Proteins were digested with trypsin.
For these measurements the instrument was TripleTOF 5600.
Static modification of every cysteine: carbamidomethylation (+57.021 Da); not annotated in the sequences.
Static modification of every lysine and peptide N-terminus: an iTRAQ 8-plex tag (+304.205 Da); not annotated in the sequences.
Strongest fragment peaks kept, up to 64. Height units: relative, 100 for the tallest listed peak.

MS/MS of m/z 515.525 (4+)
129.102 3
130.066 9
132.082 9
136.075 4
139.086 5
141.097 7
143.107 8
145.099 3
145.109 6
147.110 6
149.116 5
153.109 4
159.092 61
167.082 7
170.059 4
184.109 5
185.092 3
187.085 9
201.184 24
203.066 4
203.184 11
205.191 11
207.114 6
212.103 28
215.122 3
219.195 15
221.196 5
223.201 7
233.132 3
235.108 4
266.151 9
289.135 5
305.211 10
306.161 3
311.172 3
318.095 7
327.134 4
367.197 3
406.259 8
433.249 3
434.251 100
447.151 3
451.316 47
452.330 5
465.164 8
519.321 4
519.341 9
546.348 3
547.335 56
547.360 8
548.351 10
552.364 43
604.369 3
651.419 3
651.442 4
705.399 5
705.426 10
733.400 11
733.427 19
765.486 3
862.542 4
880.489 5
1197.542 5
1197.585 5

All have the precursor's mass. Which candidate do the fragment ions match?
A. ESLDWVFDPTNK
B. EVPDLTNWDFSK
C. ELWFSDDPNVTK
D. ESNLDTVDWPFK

The answer is C.

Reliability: secure, 99%
Ions assigned: 159.092 = imm. W, 184.109 = int. PN-CO, 203.066 = int. SD, 207.114 = int. FS-CO, 212.103 = int. PN, 235.108 = int. FS, 311.172 = int. PNV, 318.095 = int. SDD, 327.134 = int. DPN, 406.259 = a1, 434.251 = b1, 451.316 = y1, 465.164 = int. FSDD, 519.341 = a2, 547.335 = b2, 552.364 = y2, 651.442 = y3, 705.426 = a3, 733.427 = b3, 765.486 = y4, 862.542 = y5, 880.489 = b4, 1197.585 = b7